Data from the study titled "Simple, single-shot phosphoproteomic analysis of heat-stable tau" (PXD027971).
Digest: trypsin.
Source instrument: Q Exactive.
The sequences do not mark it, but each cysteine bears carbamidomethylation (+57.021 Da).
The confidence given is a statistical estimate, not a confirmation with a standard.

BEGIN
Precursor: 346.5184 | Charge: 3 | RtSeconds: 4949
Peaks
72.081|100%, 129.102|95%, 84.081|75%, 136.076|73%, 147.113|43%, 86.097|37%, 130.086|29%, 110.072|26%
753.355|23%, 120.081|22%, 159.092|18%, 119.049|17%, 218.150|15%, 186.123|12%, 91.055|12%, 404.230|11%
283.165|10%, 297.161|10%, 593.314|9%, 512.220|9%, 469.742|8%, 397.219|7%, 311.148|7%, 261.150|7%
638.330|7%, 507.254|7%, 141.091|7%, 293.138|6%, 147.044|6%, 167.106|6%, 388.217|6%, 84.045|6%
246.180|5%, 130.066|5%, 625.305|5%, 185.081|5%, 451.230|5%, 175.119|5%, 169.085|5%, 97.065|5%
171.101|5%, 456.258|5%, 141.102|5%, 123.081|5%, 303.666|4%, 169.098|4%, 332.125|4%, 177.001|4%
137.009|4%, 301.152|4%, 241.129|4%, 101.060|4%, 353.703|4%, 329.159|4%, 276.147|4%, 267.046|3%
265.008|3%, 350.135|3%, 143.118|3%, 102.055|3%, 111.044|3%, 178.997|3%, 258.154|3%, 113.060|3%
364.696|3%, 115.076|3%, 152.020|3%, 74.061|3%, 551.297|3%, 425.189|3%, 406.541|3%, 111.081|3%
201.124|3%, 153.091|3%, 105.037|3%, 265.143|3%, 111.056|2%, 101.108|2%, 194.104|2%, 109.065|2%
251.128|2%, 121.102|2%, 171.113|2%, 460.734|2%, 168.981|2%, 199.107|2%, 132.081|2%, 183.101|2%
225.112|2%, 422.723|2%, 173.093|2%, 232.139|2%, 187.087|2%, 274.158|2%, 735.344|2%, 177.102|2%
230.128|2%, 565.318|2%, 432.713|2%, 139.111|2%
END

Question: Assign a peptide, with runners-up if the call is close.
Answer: VGKDSFWAK
Probability: 0.99

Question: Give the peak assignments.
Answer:
ion	m/z
immonium V	72.081
y1++	74.061
immonium K-NH3	84.081
immonium K	101.108
immonium F	120.081
a2	129.102
y1-NH3	130.086
y1	147.113
immonium W	159.092
int. GK	186.123
y3-NH3++	194.104
y2-NH3	201.124
y2	218.150
int. GKD	301.152
int. DSF-H2O	332.125
int. DSF	350.135
y3	404.230
y7-NH3++	432.713
y8-H2O++	460.734
y8++	469.742
y4	551.297
y5	638.330
y6-H2O	735.344
y6	753.355

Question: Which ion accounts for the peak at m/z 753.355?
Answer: The signal at m/z 753.355 is annotated y6: the last 6 residues (DSFWAK), charge 1+.

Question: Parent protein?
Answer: Drebrin-like protein (DBNL, A0A1D5QI72, Macaca mulatta), residues 279 to 287 (not unique: other genes encoding it, 1).

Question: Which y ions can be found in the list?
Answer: y1, y2, y3, y4, y5, y6 and y8.

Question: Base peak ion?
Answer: What appears at m/z 72.081 is immonium V, namely the immonium ion of valine.